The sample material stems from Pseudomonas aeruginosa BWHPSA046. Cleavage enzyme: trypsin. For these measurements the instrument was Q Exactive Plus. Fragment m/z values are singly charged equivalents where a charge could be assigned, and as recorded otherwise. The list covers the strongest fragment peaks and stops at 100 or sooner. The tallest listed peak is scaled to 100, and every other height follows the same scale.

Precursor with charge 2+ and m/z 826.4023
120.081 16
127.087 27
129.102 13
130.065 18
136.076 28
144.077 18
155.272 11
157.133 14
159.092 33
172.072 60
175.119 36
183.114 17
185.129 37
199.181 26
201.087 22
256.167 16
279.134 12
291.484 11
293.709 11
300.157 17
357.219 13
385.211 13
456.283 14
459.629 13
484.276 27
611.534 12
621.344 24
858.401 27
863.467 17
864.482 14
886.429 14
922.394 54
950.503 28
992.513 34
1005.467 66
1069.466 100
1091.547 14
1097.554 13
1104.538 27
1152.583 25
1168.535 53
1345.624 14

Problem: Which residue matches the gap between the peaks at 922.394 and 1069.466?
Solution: They sit 147.072 apart, and that matches phenylalanine (F) (residue mass 147.068).

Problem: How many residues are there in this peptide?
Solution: Length: 15 residues.

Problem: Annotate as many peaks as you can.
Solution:
ion	m/z
Imm-F	120.081
a2	157.133
y1	175.119
b2	185.129
b3	256.167
int AEV	300.157
b4	385.211
a5	456.283
b5	484.276
y8-CH4SO	858.401
y8	922.394
y9-CH4SO	1005.467
y9	1069.466
y10-CH4SO	1104.538
y10	1168.535

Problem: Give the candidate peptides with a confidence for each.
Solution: ALAEVVFGDEDAM[Oxidation]IR
Confidence in the match: high

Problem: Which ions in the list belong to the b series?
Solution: b2, b3, b4 and b5.

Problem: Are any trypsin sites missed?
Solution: None present.

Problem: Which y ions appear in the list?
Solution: y1, y8, y9 and y10.